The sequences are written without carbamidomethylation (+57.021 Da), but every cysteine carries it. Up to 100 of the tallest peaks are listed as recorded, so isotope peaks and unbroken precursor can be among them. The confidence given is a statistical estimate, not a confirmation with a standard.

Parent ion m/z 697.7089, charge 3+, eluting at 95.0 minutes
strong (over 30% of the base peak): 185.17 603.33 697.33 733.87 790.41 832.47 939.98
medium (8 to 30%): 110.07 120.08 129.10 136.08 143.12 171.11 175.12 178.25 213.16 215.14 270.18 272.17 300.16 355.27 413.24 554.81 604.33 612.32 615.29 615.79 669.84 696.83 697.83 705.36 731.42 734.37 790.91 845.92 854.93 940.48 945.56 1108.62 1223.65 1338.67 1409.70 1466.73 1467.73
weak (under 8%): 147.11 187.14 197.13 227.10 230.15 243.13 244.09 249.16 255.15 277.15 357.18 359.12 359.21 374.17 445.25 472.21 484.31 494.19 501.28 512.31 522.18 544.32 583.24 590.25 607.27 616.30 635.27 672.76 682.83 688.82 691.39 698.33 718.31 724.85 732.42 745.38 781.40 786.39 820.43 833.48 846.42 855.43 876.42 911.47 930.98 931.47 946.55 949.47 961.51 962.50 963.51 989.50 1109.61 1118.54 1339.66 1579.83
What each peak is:
mz,ion
175.12,y1+
272.17,y2+
603.33,y5+
731.42,y6+
832.47,y7+
945.56,y8+
1108.62,y9+
554.81,y9++
1223.65,y10+
612.32,y10++
1338.67,y11+
669.84,y11++
1409.70,y12+
705.36,y12++
1466.73,y13+
733.87,y13++
1579.83,y14+
790.41,y14++
854.93,y15++
911.47,y16++
939.98,y17++
213.16,b2+
270.18,b3+
512.31,b5+
255.15,y2-NH3+
781.40,y14-H2O++
845.92,y15-H2O++
930.98,y17-H2O++
931.47,y17-NH3++
185.17,a2+
484.31,a5+
143.12,internal LG-CO
171.11,internal LG
187.14,internal LT-CO
197.13,internal LT-H2O
215.14,internal LT
230.15,internal TK
243.13,internal LE
244.09,internal GAD
249.16,internal YL-CO
277.15,internal YL
300.16,internal GLE
357.18,internal LGAD
359.12,internal GADD
413.24,internal LGLE
120.08,Imm-F
136.08,Imm-Y
604.33,y5+ isotope
732.42,y6+ isotope
734.37,y13++ isotope
790.91,y14++ isotope
833.48,y7+ isotope
846.42,y15-H2O++ isotope
855.43,y15++ isotope
940.48,y17++ isotope
946.55,y8+ isotope
1339.66,y11+ isotope
1467.73,y13+ isotope
Candidate: VLGLELGADDYLTKPFSPR
Estimated probability: 99%
Modified residues: none
Elemental formula: C96H151N23O29
Error: +0.0 ppm
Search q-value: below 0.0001
Neutral mass: 2090.105 Da

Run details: Taxonomy: Moorella thermoacetica ATCC 39073. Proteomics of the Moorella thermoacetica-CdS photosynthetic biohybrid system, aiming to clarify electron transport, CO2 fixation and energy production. Sample details: strain: ATCC 39073. enzyme=trypsin. Spectra were recorded on Orbitrap Fusion Lumos using HCD fragmentation.